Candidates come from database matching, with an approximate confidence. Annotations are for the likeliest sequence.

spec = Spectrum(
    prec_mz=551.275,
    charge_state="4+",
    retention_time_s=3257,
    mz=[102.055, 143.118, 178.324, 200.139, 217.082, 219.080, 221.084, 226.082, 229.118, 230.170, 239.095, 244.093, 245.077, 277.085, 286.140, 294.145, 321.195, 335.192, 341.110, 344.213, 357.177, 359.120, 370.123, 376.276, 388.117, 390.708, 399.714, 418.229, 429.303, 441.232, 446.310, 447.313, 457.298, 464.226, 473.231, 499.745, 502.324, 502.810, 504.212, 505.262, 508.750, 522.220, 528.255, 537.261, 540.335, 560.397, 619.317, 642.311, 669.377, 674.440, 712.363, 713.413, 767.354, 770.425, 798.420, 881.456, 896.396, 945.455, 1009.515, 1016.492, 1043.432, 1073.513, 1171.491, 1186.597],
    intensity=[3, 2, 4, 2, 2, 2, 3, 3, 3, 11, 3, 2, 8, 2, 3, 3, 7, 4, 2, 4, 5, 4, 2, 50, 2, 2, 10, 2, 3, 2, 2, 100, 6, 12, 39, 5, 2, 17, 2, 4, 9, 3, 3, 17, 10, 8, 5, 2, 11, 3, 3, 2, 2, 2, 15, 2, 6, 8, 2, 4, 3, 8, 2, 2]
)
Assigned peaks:
376.276,y1
447.313,y2
560.397,y3
674.440,y4
344.213,b1
457.298,b2
767.354,b4
896.396,b5
1043.432,b6
1171.491,b8
540.335,b3-H3PO4
669.377,b4-H3PO4
798.420,b5-H3PO4
945.455,b6-H3PO4
1016.492,b7-H3PO4
1073.513,b8-H3PO4
1186.597,b9-H3PO4
429.303,a2
217.082,internal-DE-CO
219.080,internal-M[+15.9949]A
226.082,internal-EN-H2O
229.118,internal-LD
244.093,internal-EN
245.077,internal-DE
277.085,internal-EM[+15.9949]
286.140,internal-GLD
341.110,internal-DEN-H2O
357.177,internal-ENI
359.120,internal-DEN
102.055,Imm-E
230.170,cleaved tag
Peptide: [+229.1629]-NLT[+79.9663]EEM[+15.9949]AGLDENIAK[+229.1629] [very strong]
Bonds covered: 10 of 14
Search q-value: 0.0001
Observed mass: 2201.071 Da

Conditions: Sample: Mus musculus. Sample conditions: strain: C57BL/6J; material: quadriceps muscle; extract: TiO2 phosphopeptide enrichment (acetyl-lysine flow-through); sex: male; mixed groups: young, aged, aged + Corylin, pooled reference. Proteins were cut into peptides with trypsin. The mass spectrometer used for acquisition was Orbitrap Fusion Lumos.